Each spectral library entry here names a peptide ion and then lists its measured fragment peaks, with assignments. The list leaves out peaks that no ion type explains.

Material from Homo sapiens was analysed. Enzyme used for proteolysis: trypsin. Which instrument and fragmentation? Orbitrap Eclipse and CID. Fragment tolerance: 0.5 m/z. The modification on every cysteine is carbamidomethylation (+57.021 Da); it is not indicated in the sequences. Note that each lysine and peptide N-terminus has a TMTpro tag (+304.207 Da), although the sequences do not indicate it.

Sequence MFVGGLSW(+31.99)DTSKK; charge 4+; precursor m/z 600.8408
451.49|100 "y1"
452.42|19 "y1 M+1"
455.51|18 "b6^2"
486.10|33 "y3^2"
499.07|20 "b7^2"
536.63|26 "y4^2"
583.54|9 "b2"
594.00|10 "y5^2"
682.55|11 "b3"
683.51|4 "b3 M+1"
694.17|14 "y6-18^2"
703.19|20 "y6^2"
715.97|42 "b10^2"
737.73|21 "y7-18^2"
739.55|5 "b4"
746.56|23 "y7^2"
750.68|13 "b11-18^2"
759.56|4 "b11^2"
796.56|26 "b5"
797.59|9 "b5 M+1"
909.69|15 "b6 or y11^2"
996.76|4 "b7"
Match confidence: 90%